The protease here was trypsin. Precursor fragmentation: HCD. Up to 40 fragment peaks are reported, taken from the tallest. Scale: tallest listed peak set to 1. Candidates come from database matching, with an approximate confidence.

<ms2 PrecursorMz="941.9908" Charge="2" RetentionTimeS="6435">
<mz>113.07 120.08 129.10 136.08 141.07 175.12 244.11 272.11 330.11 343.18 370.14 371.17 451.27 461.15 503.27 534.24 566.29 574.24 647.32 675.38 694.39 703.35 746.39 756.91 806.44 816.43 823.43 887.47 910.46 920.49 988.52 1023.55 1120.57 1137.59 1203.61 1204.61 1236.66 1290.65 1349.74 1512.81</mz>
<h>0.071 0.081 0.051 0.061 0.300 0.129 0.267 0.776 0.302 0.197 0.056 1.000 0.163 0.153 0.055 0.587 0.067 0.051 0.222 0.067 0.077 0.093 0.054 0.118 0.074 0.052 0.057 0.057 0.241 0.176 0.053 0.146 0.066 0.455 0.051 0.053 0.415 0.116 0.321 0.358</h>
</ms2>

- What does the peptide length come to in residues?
  It contains 15 residues.

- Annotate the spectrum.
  {"y1": 175.12, "y3": 451.27, "y4": 566.29, "y5": 694.39, "y6": 823.43, "y7": 910.46, "y8": 1023.55, "y9": 1137.59, "y10": 1236.66, "y11": 1349.74, "y11 2+": 675.38, "y12": 1512.81, "y12 2+": 756.91, "y13 2+": 806.44, "b1": 141.07, "b2": 272.11, "b3": 371.17, "b4": 534.24, "b5": 647.32, "b6": 746.39, "y8-H2O 2+": 503.27, "y9-NH3": 1120.57, "a1": 113.07, "a2": 244.11, "a3": 343.18, "Y immonium": 136.08}

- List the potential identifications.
  1. (carb)-PMVYLVNLSEKDYIR, probability 99%

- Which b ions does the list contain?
  b1, b2, b3, b4, b5 and b6.